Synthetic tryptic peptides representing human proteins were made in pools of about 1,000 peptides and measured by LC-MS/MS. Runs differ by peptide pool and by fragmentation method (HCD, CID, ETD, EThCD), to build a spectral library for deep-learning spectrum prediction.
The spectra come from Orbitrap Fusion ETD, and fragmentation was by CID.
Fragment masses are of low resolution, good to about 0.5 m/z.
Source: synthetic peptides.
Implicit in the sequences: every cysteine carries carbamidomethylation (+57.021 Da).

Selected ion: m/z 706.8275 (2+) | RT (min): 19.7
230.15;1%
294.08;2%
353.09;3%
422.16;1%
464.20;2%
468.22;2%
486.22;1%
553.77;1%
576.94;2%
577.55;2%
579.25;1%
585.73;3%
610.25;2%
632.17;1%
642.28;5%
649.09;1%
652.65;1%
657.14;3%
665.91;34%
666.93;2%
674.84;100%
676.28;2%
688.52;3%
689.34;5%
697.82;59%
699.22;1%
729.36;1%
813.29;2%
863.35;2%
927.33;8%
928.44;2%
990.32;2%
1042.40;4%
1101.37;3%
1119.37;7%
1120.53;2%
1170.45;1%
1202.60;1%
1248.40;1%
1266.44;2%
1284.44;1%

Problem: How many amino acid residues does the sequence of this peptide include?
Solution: The peptide has 11 residues.

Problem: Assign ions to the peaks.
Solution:
mz,ion
294.08,y2
813.29,y6
927.33,y7
464.20,y7²⁺
1042.40,y8
585.73,y9²⁺
642.28,y10²⁺
1119.37,b9
353.09,b3-H2O
468.22,b4-H2O
1101.37,b9-H2O
1248.40,b10-H2O
697.82,parent-H2O²⁺
928.44,y7 13C
1120.53,b9 13C

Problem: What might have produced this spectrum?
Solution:
#1 ELQDNFSREM[+15.9949]K 99%

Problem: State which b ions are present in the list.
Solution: b9.

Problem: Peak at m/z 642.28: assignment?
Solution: The ion y10²⁺ accounts for m/z 642.28: the last 10 residues (LQDNFSREMK), charge 2+.